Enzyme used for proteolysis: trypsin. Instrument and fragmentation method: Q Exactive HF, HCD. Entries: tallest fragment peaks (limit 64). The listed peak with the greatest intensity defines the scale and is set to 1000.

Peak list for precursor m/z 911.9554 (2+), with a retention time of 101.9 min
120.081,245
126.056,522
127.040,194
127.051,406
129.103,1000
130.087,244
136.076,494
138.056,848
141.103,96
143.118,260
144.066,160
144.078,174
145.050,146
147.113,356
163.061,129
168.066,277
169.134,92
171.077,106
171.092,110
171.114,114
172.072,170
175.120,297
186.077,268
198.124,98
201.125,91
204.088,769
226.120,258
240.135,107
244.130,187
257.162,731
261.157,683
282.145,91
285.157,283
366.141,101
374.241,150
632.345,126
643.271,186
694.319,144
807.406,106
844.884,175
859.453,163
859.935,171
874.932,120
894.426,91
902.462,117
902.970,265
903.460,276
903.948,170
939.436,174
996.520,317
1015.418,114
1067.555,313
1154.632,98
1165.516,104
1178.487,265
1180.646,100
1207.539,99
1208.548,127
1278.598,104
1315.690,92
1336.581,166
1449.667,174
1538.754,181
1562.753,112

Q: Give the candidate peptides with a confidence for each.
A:
- (+57.02)-NLNDEIAHQDELINK (confidence 85%)

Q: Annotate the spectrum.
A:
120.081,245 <?>
126.056,522 <?>
127.040,194 <?>
127.051,406 <?>
129.103,1000 <y1-H2O>
130.087,244 <y1-NH3>
136.076,494 <?>
138.056,848 <?>
141.103,96 <?>
143.118,260 <?>
144.066,160 <?>
144.078,174 <a1>
145.050,146 <?>
147.113,356 <y1>
163.061,129 <?>
168.066,277 <?>
169.134,92 <?>
171.077,106 <?>
171.092,110 <?>
171.114,114 <?>
172.072,170 <b1>
175.120,297 <?>
186.077,268 <?>
198.124,98 <?>
201.125,91 <?>
204.088,769 <?>
226.120,258 <?>
240.135,107 <?>
244.130,187 <y2-NH3>
257.162,731 <a2>
261.157,683 <y2>
282.145,91 <?>
285.157,283 <b2>
366.141,101 <?>
374.241,150 <y3>
632.345,126 <?>
643.271,186 <b5>
694.319,144 <?>
807.406,106 <?>
844.884,175 <?>
859.453,163 <y7>
859.935,171 <?>
874.932,120 <?>
894.426,91 <?>
902.462,117 <?>
902.970,265 <?>
903.460,276 <?>
903.948,170 <?>
939.436,174 <?>
996.520,317 <y8>
1015.418,114 <?>
1067.555,313 <y9>
1154.632,98 <?>
1165.516,104 <?>
1178.487,265 <?>
1180.646,100 <y10>
1207.539,99 <b10>
1208.548,127 <b10+i>
1278.598,104 <?>
1315.690,92 <?>
1336.581,166 <b11>
1449.667,174 <b12>
1538.754,181 <y13>
1562.753,112 <b13>

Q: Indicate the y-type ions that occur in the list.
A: y1, y2, y3, y7, y8, y9, y10 and y13.

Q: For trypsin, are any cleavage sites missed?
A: The peptide contains none.

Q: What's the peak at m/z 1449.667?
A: The ion b12 accounts for m/z 1449.667: the first 12 residues (NLNDEIAHQDEL), charge 1+.

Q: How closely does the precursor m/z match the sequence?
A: The error is +5.8 ppm, given a calculated m/z of 911.9501.